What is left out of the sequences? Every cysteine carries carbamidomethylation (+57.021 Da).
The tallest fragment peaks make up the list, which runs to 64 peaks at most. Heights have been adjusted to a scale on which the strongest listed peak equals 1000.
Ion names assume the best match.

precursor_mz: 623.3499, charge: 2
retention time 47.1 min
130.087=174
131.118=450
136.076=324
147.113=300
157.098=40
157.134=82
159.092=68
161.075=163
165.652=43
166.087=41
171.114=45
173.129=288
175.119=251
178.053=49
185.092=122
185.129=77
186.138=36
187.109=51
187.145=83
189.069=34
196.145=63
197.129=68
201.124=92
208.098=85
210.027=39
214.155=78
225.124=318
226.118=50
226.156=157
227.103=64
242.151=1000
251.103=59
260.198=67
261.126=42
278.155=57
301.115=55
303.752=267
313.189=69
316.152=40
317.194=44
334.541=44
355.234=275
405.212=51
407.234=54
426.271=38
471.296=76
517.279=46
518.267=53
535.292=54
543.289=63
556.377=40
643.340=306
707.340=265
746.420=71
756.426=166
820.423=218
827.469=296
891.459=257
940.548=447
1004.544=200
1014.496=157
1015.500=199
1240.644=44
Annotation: 130.087 y1-NH3, 147.113 y1, 214.155 a2, 225.124 b2-NH3, 242.151 b2, 260.198 y2, 301.115 int(GDQ), 313.189 int(QLA), 355.234 b3, 407.234 y3, 426.271 b4, 471.296 y4-CH4SO, 517.279 y4-H2O, 518.267 y4-NH3, 535.292 y4, 643.340 y6-CH4SO, 707.340 y6, 756.426 y7-CH4SO, 820.423 y7, 827.469 y8-CH4SO, 891.459 y8, 940.548 y9-CH4SO, 1004.544 y9
Peptide call: IQLALGDQM(ox)LK
Confidence: almost certain
Modifications: oxidation on M9
Molecular formula: C54H96N14O17S
Calculated monoisotopic mass: 1244.6799 Da
Error: +4.3 ppm
Explained intensity: 54%
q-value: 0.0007
Protein match: Tyrosine kinase 2 (ICAM3, F6SIE2)
Protein positions: 262-272
Neutral mass: 1244.685 Da
Stretches of unproven order: I1-Q2, G6-D7

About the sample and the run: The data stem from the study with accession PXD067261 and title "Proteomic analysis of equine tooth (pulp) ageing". Material from Equus caballus was analysed. Protein cleavage by trypsin. For these measurements the instrument was Q Exactive HF.